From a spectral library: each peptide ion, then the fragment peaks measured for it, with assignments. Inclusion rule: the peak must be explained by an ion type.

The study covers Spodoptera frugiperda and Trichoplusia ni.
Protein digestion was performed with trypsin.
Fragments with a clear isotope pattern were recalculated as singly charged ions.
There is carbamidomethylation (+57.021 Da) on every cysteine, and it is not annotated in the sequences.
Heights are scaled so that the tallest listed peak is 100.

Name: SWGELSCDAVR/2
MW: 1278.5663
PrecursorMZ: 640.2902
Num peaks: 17
158.094 6 y1-NH3
159.092 14 W immonium
175.119 68 y1
246.124 89 a2
274.119 43 b2
331.140 11 b3
345.224 33 y3
373.151 4 internal-WGE
434.135 3 internal-SCDA
460.252 8 y4
620.281 12 y5
707.314 42 y6
820.399 42 y7
949.439 11 y8
988.447 4 y9-H2O
989.444 4 y9-NH3
1006.461 100 y9
Est. probability: 0.99